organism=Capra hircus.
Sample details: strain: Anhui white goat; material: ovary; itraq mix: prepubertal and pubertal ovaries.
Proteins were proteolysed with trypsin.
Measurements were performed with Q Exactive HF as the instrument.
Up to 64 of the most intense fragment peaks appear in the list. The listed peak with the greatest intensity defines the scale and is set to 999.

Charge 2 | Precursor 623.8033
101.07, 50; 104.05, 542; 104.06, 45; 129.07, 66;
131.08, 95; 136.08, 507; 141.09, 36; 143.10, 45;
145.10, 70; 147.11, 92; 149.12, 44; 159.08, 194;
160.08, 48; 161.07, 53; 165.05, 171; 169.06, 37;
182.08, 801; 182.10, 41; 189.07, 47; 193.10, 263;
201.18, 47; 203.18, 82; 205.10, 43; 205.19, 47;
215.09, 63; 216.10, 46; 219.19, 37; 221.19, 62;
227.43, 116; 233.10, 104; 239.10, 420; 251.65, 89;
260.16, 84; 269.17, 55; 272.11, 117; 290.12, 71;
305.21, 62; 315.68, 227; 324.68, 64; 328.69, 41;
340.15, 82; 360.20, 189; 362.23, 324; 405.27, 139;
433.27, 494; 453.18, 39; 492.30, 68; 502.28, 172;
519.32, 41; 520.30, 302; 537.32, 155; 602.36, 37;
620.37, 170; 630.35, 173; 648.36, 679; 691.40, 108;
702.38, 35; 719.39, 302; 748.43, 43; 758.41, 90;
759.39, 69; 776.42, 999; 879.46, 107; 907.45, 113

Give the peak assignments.
y1 +Y at 182.08, y2 +G at 239.10, y3 +T at 340.15, b1 +[iTRAQ8plex]-G at 362.23, b2 +A at 433.27, b3 +S at 520.30, b4 +Q at 648.36, b5 +A at 719.39, b6 +G at 776.42, b7 +M at 907.45, y4-H2O at 453.18, b3-H2O at 502.28, b4-H2O at 630.35, b5-NH3 at 702.38, b6-H2O at 758.41, b6-NH3 at 759.39, a2 at 405.27, a3 at 492.30, a5 at 691.40, a6 at 748.43, a7 at 879.46, int(AG) at 129.07, int(AS-CO) at 131.08, int(AS) at 159.08, int(GMT) at 290.12, imm(Q) at 101.07, imm(M) at 104.05, imm(Y) at 136.08, whole tag at 305.21, int(AS) M+1 at 160.08

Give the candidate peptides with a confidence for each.
[iTRAQ8plex]-GASQAGMTGY (0.99)

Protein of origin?
Transgelin (A0A8C2NX92), residues 216 to 225 (other genes whose proteins hold it: 6).

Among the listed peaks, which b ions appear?
b1, b2, b3, b4, b5, b6 and b7.

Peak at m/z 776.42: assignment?
Assignment for m/z 776.42: b6, i.e. the first 6 residues (GASQAG), charge 1+.